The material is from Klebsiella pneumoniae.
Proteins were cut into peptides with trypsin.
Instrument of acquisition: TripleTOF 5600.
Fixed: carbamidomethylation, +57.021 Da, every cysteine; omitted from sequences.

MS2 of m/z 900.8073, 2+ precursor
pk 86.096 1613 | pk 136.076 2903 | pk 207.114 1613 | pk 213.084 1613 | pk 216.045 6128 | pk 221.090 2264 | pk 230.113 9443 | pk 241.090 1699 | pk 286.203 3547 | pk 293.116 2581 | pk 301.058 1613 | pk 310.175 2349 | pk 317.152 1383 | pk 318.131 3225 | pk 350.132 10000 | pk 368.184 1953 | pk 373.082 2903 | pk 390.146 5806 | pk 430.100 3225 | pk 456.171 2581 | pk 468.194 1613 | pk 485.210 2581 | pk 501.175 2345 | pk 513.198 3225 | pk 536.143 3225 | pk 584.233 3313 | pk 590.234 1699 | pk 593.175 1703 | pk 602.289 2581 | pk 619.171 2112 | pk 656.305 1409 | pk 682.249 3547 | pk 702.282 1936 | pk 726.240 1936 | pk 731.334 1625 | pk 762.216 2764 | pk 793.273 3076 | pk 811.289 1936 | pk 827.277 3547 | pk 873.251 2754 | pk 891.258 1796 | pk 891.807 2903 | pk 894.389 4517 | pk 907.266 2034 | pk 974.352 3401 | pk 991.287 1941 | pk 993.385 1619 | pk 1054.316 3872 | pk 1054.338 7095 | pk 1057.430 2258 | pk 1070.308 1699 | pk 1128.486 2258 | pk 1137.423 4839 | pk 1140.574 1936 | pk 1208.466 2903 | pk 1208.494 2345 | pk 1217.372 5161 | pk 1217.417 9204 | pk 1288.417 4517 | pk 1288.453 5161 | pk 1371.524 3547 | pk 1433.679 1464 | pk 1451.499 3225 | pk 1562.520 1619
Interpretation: Y[Phospho]GEYAYYEYEY[Phospho]K 30%; YGEY[Phospho]AYYEYEY[Phospho]K 30%; YGEYAY[Phospho]YEYEY[Phospho]K 10%; YGEYAYYEY[Phospho]EY[Phospho]K 10%; something else 20%
What each peak is (first sequence):
pk 86.096 1613 = none | pk 136.076 2903 = Y immonium | pk 207.114 1613 = none | pk 213.084 1613 = none | pk 216.045 6128 = a1 | pk 221.090 2264 = none | pk 230.113 9443 = none | pk 241.090 1699 = none | pk 286.203 3547 = none | pk 293.116 2581 = none | pk 301.058 1613 = b2 | pk 310.175 2349 = none | pk 317.152 1383 = none | pk 318.131 3225 = none | pk 350.132 10000 = none | pk 368.184 1953 = none | pk 373.082 2903 = none | pk 390.146 5806 = y2 | pk 430.100 3225 = b3 | pk 456.171 2581 = none | pk 468.194 1613 = none | pk 485.210 2581 = none | pk 501.175 2345 = y3-H2O | pk 513.198 3225 = none | pk 536.143 3225 = int(YEY[Phospho]) | pk 584.233 3313 = none | pk 590.234 1699 = none | pk 593.175 1703 = b4 | pk 602.289 2581 = none | pk 619.171 2112 = none | pk 656.305 1409 = none | pk 682.249 3547 = y4 | pk 702.282 1936 = none | pk 726.240 1936 = none | pk 731.334 1625 = none | pk 762.216 2764 = none | pk 793.273 3076 = y5-H2O | pk 811.289 1936 = y5 | pk 827.277 3547 = b6 | pk 873.251 2754 = none | pk 891.258 1796 = none | pk 891.807 2903 = parent-H2O++ | pk 894.389 4517 = none | pk 907.266 2034 = none | pk 974.352 3401 = y6 | pk 991.287 1941 = none | pk 993.385 1619 = none | pk 1054.316 3872 = none | pk 1054.338 7095 = none | pk 1057.430 2258 = none | pk 1070.308 1699 = none | pk 1128.486 2258 = none | pk 1137.423 4839 = y7 | pk 1140.574 1936 = none | pk 1208.466 2903 = y8 | pk 1208.494 2345 = none | pk 1217.372 5161 = none | pk 1217.417 9204 = none | pk 1288.417 4517 = none | pk 1288.453 5161 = none | pk 1371.524 3547 = y9 | pk 1433.679 1464 = none | pk 1451.499 3225 = none | pk 1562.520 1619 = none